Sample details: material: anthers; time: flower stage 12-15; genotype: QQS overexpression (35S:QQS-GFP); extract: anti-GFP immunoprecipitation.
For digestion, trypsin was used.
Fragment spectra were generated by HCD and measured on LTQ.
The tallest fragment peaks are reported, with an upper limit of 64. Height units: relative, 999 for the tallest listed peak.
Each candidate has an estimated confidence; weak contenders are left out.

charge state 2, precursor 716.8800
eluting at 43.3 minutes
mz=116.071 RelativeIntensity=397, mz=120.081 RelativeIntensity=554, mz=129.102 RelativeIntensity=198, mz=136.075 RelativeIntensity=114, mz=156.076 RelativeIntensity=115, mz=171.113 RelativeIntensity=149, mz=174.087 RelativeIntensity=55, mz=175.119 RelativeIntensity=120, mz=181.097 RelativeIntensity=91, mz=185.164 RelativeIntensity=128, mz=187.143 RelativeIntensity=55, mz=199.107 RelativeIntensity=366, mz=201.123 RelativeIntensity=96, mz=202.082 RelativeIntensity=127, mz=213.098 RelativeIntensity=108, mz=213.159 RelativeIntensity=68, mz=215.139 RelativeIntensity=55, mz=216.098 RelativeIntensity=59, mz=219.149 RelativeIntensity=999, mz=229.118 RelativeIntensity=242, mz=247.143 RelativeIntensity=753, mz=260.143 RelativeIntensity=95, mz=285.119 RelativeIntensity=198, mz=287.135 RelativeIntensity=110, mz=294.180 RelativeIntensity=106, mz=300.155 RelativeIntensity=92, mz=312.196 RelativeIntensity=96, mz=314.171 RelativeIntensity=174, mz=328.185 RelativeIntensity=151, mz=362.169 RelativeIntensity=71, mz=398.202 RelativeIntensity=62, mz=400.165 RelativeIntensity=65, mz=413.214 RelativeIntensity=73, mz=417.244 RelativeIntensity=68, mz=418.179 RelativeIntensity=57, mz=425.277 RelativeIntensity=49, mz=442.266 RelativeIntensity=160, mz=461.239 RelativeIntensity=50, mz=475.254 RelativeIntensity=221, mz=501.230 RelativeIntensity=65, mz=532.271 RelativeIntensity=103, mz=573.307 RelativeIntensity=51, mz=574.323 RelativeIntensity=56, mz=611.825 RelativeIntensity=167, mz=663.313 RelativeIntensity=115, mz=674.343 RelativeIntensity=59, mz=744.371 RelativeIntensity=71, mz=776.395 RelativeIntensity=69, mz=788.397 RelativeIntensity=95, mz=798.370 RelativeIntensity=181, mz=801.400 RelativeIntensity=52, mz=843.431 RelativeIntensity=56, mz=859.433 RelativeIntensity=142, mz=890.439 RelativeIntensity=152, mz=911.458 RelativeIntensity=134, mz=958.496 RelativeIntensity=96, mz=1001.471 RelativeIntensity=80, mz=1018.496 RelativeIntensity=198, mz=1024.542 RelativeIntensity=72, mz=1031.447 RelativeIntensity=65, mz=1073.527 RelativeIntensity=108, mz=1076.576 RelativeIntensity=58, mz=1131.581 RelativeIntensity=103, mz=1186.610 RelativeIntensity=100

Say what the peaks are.
116.071  y1
314.171  y3
442.266  y4
573.307  y5
788.397  y7
859.433  y8
958.496  y9
1073.527  y10
1186.610  y11
247.143  b2
475.254  b4
574.323  b5
199.107  y2-H2O
843.431  b8-NH3
219.149  a2
171.113  internal-VA
185.164  internal-VI-CO
201.123  internal-ID-CO
213.159  internal-VI
216.098  internal-NT
229.118  internal-ID
260.143  internal-MK
287.135  internal-ANT
328.185  internal-VID
120.081  imm F

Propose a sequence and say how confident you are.
FVIDVANTMKPTP
Est. probability: 0.99